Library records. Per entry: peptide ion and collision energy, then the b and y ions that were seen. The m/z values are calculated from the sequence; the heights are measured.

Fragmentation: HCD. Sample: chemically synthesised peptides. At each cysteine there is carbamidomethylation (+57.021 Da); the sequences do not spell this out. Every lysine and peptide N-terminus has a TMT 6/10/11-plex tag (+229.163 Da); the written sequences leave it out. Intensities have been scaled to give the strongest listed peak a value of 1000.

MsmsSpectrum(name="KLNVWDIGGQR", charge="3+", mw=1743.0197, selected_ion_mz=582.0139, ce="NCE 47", peak_list=[(530.305, 1000, "y5"), (407.781, 810, "b3^2+"), (175.119, 670, "y1"), (294.218, 320, "b1^2+"), (607.869, 280, "b6^2+"), (417.220, 230, "y4"), (350.760, 210, "b2^2+"), (457.315, 160, "b4^2+"), (645.331, 160, "y6"), (587.428, 150, "b1"), (814.555, 110, "b3"), (360.199, 70, "y3"), (831.411, 70, "y7"), (303.178, 60, "y2"), (1157.606, 40, "y10"), (550.355, 30, "b5^2+"), (700.512, 30, "b2"), (930.479, 30, "y8"), (1044.522, 30, "y9"), (1214.730, 20, "b6")])

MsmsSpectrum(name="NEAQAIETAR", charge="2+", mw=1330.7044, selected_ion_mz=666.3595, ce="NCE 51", peak_list=[(473.256, 1000, "b2"), (672.351, 920, "b4"), (544.293, 750, "b3"), (175.119, 670, "y1"), (344.213, 450, "b1"), (743.389, 370, "b5"), (246.156, 170, "y2"), (347.204, 170, "y3"), (589.330, 60, "y5"), (859.463, 60, "y8"), (660.367, 50, "y6"), (476.246, 40, "y4")])

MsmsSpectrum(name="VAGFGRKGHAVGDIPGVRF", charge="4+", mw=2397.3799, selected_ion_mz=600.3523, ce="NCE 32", peak_list=[(570.998, 1000, "b13^3+"), (608.693, 240, "b14^3+"), (688.414, 230, "y6"), (575.330, 210, "y5"), (660.051, 100, "b16^3+"), (513.649, 80, "b11^3+"), (480.626, 60, "b10^3+"), (693.074, 60, "b17^3+"), (166.086, 50, "y1"), (288.169, 50, "y5^2+"), (456.947, 50, "b9^3+"), (860.462, 50, "y8"), (690.723, 40, "y18^3+"), (855.994, 40, "b13^2+"), (329.239, 30, "b1"), (392.254, 20, "b7^3+"), (409.248, 20, "b6^2+"), (411.261, 20, "b8^3+"), (478.277, 20, "y4"), (532.656, 20, "b12^3+"), (959.531, 20, "y9"), (400.276, 10, "b2"), (641.044, 10, "b15^3+"), (667.044, 10, "y17^3+"), (791.457, 10, "y13^2+"), (803.441, 10, "y7"), (912.536, 10, "b14^2+"), (1030.568, 10, "y10")])

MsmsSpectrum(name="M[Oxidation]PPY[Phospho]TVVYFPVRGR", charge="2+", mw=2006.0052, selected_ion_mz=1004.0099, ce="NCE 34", peak_list=[(377.206, 1000, "b1"), (815.911, 660, "y13^2+"), (584.363, 180, "y5"), (894.494, 170, "y7"), (731.431, 100, "y6"), (232.140, 90, "y2"), (1630.814, 90, "y13"), (175.119, 50, "y1"), (388.242, 30, "y3"), (474.258, 30, "b2"), (993.563, 30, "y8"), (916.954, 20, "b13^2+"), (1092.631, 20, "y9"), (1014.457, 10, "b6"), (1113.525, 10, "b7"), (1193.679, 10, "y10"), (1423.657, 10, "b9")])

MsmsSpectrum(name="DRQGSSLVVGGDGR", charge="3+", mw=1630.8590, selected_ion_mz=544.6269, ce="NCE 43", peak_list=[(232.140, 1000, "y2"), (487.267, 320, "b7^2+"), (461.210, 270, "y5"), (430.725, 250, "b6^2+"), (560.279, 240, "y6"), (536.801, 230, "b8^2+"), (175.119, 190, "y1"), (347.167, 90, "y3"), (659.347, 80, "y7"), (251.153, 60, "b2^2+"), (404.189, 60, "y4"), (973.526, 60, "b7"), (345.197, 50, "b1"), (860.442, 50, "b6"), (501.298, 40, "b2"), (586.335, 40, "b9^2+"), (614.846, 40, "b10^2+"), (644.342, 40, "y13^2+"), (700.870, 40, "b12^2+"), (387.209, 30, "b5^2+"), (430.235, 20, "y9^2+"), (643.357, 20, "b11^2+"), (729.381, 20, "b13^2+"), (772.431, 20, "y8"), (859.463, 20, "y9"), (1072.595, 20, "b8"), (315.182, 10, "b3^2+"), (343.693, 10, "b4^2+"), (773.410, 10, "b5"), (1003.517, 10, "y11")])

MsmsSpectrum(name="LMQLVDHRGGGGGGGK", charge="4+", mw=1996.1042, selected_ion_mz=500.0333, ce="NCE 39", peak_list=[(534.797, 1000, "y10^2+"), (602.353, 520, "b3"), (474.295, 410, "b2"), (592.310, 400, "y11^2+"), (343.254, 230, "b1"), (641.844, 220, "y12^2+"), (376.276, 200, "y1"), (433.297, 130, "y2"), (715.437, 120, "b4"), (698.386, 80, "y13^2+"), (466.267, 70, "y9^2+"), (490.319, 70, "y3"), (604.362, 70, "y5"), (217.152, 60, "y2^2+"), (775.426, 60, "y8"), (356.867, 30, "y10^3+"), (395.209, 30, "y11^3+"), (547.340, 30, "y4"), (929.533, 30, "b6"), (245.663, 20, "y3^2+"), (428.232, 20, "y12^3+"), (503.272, 20, "b13^3+"), (661.383, 20, "y6"), (718.405, 20, "y7"), (754.404, 20, "b13^2+"), (188.642, 10, "y1^2+"), (725.893, 10, "b12^2+")])

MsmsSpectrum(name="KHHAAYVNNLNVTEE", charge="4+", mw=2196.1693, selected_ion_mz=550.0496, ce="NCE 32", peak_list=[(498.617, 1000, "b9^3+"), (747.422, 740, "b9^2+"), (460.603, 440, "b8^3+"), (690.401, 420, "b8^2+"), (148.060, 360, "y1"), (583.845, 340, "b6^2+"), (502.314, 280, "b5^2+"), (633.380, 270, "b7^2+"), (335.212, 190, "b5^3+"), (389.566, 180, "b6^3+"), (536.312, 170, "b10^3+"), (431.277, 150, "b3^2+"), (860.986, 150, "b11^2+"), (311.533, 140, "b4^3+"), (466.795, 140, "b4^2+"), (803.965, 130, "b10^2+"), (378.151, 110, "y3"), (574.326, 100, "b11^3+"), (277.103, 90, "y2"), (422.589, 90, "b7^3+"), (607.349, 90, "b12^3+"), (362.747, 80, "b2^2+"), (287.853, 60, "b3^3+"), (587.428, 20, "b1"), (724.487, 10, "b2")])

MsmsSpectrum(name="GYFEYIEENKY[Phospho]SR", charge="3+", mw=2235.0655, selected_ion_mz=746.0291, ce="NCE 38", peak_list=[(726.366, 1000, "b4"), (889.429, 610, "b5"), (175.119, 580, "y1"), (450.255, 310, "b2"), (597.323, 290, "b3"), (1031.484, 280, "b12^2+"), (488.744, 270, "y5^2+"), (1002.513, 250, "b6"), (287.192, 210, "b1"), (553.266, 210, "y6^2+"), (1131.556, 170, "b7"), (755.861, 150, "y9^2+"), (893.916, 140, "y11^2+"), (674.329, 110, "y8^2+"), (862.439, 110, "y4"), (1260.599, 100, "b8"), (262.151, 90, "y2"), (431.723, 90, "y4^2+"), (505.181, 90, "y3"), (866.453, 90, "b10^2+"), (617.787, 80, "y7^2+"), (820.382, 80, "y10^2+"), (1105.524, 80, "y6"), (976.481, 70, "y5"), (975.448, 60, "y12^2+"), (1234.567, 60, "y7")])

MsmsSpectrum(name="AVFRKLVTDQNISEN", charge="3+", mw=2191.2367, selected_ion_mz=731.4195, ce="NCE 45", peak_list=[(744.969, 1000, "b9^2+"), (133.061, 646, "y1"), (301.207, 400, "b1"), (400.276, 338, "b2"), (866.020, 200, "b11^2+"), (808.998, 185, "b10^2+"), (587.397, 154, "b6^2+"), (687.455, 154, "b8^2+"), (547.344, 123, "b3"), (636.931, 108, "b7^2+"), (703.445, 92, "b4"), (530.855, 62, "b5^2+"), (352.226, 46, "b4^2+")])